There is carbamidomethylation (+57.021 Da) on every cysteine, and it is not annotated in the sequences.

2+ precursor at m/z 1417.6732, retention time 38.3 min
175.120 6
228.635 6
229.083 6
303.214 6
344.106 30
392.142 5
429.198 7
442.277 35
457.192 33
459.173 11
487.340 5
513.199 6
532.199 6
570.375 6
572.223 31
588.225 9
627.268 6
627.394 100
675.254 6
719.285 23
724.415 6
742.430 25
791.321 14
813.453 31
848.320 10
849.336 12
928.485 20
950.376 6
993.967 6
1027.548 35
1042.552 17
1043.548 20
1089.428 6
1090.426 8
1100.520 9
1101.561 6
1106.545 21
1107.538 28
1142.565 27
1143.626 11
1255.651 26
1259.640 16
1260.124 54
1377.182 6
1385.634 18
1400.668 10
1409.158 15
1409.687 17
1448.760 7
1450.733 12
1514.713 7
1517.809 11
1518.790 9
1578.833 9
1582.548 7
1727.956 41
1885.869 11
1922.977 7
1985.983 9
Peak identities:
175.120: y1
442.277: y4
570.375: y5
627.394: y6
742.430: y7
813.453: y8
928.485: y9
1027.548: y10
1142.565: y11
1255.651: y12
1517.809: y14
1727.956: y16
1259.640: y25++
588.225: b7
675.254: b8
849.336: b10
1089.428: b13-H2O
1409.158: parent-NH3++
1090.426: b13-H2O M+1
Peptide call: GSGDPSSSSSSGNPLVYLDVDAN(deam)GKPLGR [very high, 99%]
Formula: C118H188N34O47
Calculated monoisotopic mass: 2833.3366 Da
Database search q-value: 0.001
Taxon: Homo sapiens
Precursor neutral mass: 2833.332 Da
Residues whose order the peaks leave open: G1-D4, P5-S7, S11-N13, P14-L15, V16-Y17, P26-G28

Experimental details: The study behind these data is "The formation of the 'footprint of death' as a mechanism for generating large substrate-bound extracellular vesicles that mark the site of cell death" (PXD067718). The biological material was derived from Homo sapiens. Sample conditions: strain: A431; treatment: BH3-mimetic cocktail (ABT-737 plus S63845); dose: 2.5 µM ABT-737, 0.5 µM S63845. The sample was digested using trypsin. The spectra come from Orbitrap Eclipse, and fragmentation was by HCD.